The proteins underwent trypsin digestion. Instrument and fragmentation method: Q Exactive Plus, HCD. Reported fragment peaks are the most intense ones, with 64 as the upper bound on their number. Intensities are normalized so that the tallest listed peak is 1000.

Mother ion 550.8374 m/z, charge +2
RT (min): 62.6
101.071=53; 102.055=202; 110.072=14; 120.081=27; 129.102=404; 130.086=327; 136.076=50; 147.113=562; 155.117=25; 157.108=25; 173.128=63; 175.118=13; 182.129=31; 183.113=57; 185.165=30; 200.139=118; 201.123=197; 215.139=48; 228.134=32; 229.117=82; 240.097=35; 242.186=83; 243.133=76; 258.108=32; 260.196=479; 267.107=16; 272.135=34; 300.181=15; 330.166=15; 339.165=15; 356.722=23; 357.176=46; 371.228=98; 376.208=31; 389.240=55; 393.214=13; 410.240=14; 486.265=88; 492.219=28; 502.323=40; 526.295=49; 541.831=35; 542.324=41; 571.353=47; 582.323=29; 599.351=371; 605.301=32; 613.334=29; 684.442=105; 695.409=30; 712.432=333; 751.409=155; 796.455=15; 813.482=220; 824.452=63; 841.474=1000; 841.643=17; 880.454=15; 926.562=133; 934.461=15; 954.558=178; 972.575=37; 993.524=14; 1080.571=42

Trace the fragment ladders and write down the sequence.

The neutral mass calculated from the precursor m/z 550.8374 and charge 2+ is 1099.660 Da.

With water plus a proton (19.018) as the starting point, the y ladder from the C-terminus reads:
y1 147.113: +128.095 = K
y2 260.196: +113.083 = L/I
y3 389.240: +129.044 = E
y4 502.323: +113.083 = L/I
Between the last y ion and the whole peptide (MH+): 598.34 = a gap that this step does not resolve

The b series goes from the N-terminus, and its starting value is a proton (1.007):
b2 215.139: +214.132 = maybe L/I + T; order not shown
b3 330.166: +115.027 = D
b4 486.265: +156.099 = R
b5 599.351: +113.086 = L/I
b6 712.432: +113.081 = L/I
b7 841.474: +129.042 = E
b8 954.558: +113.084 = L/I
What is left from the last b ion to MH+ less water: 128.10 = K

Sequence with mass gaps: [214.132]DRLLELK. Each L may be isoleucine.

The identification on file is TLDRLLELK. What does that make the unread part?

214.132: TL, 214.132 by calculation
The peptide's calculated mass is 1099.660 Da.

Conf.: very strong, 99%
Peak assignments:
102.055 imm. E
129.102 y1-H2O
130.086 y1-NH3
147.113 y1
201.123 internal LD-CO
215.139 b2
229.117 internal LD
242.186 y2-H2O
243.133 internal LE
260.196 y2
272.135 internal DR
300.181 b5++
330.166 b3
356.722 b6++
371.228 y3-H2O
389.240 y3
486.265 b4
502.323 y4
541.831 precursor-H2O++
542.324 precursor-NH3++
571.353 a5
582.323 b5-NH3
599.351 b5
684.442 a6
695.409 b6-NH3
712.432 b6
813.482 a7
824.452 b7-NH3
841.474 b7
926.562 a8
954.558 b8